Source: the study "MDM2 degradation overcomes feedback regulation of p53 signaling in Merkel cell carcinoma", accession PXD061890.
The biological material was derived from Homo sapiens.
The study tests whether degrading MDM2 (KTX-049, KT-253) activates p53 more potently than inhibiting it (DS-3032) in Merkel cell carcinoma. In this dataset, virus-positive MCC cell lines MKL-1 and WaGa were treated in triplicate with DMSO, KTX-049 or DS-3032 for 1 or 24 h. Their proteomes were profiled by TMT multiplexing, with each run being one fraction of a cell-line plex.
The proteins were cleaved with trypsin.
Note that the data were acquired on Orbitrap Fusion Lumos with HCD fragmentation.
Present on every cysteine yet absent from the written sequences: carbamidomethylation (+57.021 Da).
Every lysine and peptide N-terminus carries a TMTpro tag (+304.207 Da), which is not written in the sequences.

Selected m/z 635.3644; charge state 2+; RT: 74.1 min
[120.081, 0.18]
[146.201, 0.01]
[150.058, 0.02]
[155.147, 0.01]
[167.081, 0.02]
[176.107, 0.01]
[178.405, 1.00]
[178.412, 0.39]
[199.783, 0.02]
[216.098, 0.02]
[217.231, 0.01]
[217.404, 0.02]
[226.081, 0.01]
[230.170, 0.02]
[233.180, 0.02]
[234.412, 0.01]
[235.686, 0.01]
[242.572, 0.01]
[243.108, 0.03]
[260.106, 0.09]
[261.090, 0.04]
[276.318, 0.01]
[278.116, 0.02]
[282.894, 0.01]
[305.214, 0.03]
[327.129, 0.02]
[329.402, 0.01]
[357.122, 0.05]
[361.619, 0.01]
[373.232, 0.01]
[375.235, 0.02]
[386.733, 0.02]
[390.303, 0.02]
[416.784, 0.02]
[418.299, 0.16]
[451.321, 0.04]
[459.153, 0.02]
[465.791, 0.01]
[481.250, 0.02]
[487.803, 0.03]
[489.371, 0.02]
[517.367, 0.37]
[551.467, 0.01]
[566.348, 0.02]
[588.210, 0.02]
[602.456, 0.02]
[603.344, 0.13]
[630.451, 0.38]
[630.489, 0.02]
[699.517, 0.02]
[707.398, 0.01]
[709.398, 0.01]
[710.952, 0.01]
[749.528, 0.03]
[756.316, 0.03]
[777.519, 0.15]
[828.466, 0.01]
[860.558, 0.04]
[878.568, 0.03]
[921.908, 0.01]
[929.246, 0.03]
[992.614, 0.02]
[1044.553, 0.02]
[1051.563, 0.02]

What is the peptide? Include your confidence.
1. LVIFTNQM - 99%

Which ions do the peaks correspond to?
630.451 = b3, 517.367 = b2, 120.081 = imm(F), 418.299 = b1, 777.519 = b4, 260.106 = y2-H2O, 261.090 = y2-NH3, 860.558 = b5-H2O, 749.528 = a4, 305.214 = intact tag, 878.568 = b5, 602.456 = a3, 150.058 = y1, 489.371 = a2, 278.116 = y2, 390.303 = a1, 992.614 = b6

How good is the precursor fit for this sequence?
Expected m/z 635.3634; deviation +1.5 ppm.

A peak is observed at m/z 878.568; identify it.
The annotation at m/z 878.568 is b5, which stands for the first 5 residues (LVIFT), charge 1+.

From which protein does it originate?
Bifunctional polynucleotide phosphatase/kinase (PNKP, Q96T60), residues 213 to 220.